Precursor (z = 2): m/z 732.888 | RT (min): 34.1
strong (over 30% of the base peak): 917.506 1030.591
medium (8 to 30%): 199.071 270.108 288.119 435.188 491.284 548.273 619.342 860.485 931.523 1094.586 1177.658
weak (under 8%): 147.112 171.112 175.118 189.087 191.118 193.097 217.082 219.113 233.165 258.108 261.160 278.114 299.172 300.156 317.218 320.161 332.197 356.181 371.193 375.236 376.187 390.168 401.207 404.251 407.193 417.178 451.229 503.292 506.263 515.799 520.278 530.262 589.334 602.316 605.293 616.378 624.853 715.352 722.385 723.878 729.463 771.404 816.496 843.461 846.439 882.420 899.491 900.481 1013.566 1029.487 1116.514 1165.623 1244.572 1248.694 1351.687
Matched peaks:
| m/z | ion |
|---|---|
| 931.523 | y8+ |
| 1094.586 | y9+ |
| 1165.623 | y10+ |
| 816.496 | y7+ |
| 616.378 | y5+ |
| 503.292 | y4+ |
| 300.156 | b3+ |
| 723.878 | prec-H2O++ |
| 371.193 | b4+ |
| 729.463 | y6+ |
| 1351.687 | y12+ |
| 171.112 | b2+ |
| 375.236 | y3+ |
| 175.118 | y1+ |
Proposed peptide: LGEAYDSLIQTVR (0.90)
Mods: none
Chemical formula: C64H105N17O22
Cleavages seen: 11 of 12
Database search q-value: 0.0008
Source protein: Transcriptional regulatory protein SrrA (srrA, A0A0D8FUJ0)
Location: 197-209
Neutral mass: 1463.761 Da

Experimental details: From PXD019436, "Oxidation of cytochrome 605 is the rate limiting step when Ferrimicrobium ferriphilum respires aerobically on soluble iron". Derived from Ferrimicrobium acidiphilum DSM 19497. Experimental condition: strain: DSM 19497; material: cells. Cleaved with trypsin. The spectra come from Orbitrap Fusion, and fragmentation was by HCD.